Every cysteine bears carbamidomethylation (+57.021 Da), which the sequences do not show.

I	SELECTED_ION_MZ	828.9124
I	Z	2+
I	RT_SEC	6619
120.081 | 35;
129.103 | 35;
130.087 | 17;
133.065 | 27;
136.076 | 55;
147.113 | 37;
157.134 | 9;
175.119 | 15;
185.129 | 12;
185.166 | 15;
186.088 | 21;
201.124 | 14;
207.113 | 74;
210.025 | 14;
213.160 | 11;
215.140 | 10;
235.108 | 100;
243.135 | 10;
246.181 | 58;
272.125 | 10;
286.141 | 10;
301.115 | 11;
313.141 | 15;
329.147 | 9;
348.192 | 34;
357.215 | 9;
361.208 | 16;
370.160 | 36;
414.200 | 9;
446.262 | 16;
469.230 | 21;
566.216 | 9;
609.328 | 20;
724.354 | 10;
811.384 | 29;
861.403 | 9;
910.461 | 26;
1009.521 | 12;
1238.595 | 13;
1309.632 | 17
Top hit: AYIANDVVSDYAEVK
ID confidence: 0.99
PTMs: none | Elemental formula: C74H113N17O26 | Mass error: +3.6 ppm | Cleavages seen: 11 of 14 | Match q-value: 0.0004 | Source protein: Zinc metalloproteinase nas-37 (nas-37, Q93243) | Protein positions: 23-37 | Species: Caenorhabditis elegans | Observed mass: 1655.810 Da | Order taken from the database: A1-Y2, N5-D6, A12-E13
Ion assignments:
m/z 129.103: y1-H2O
m/z 130.087: y1-NH3
m/z 136.076: Y immonium
m/z 147.113: y1
m/z 157.134: internal IA-CO
m/z 185.129: internal IA
m/z 186.088: internal AN
m/z 207.113: a2
m/z 235.108: b2
m/z 246.181: y2
m/z 301.115: internal AND
m/z 329.147: internal NDV
m/z 348.192: b3
m/z 357.215: y3-H2O
m/z 414.200: internal IAND
m/z 446.262: y4
m/z 609.328: y5
m/z 724.354: y6
m/z 811.384: y7
m/z 910.461: y8
m/z 1009.521: y9
m/z 1238.595: y11
m/z 1309.632: y12

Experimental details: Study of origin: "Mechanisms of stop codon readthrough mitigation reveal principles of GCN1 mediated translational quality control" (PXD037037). The study's record names Caenorhabditis elegans and Homo sapiens. Digestion was done with trypsin. Mass spectrometer Q Exactive HF, fragmentation HCD.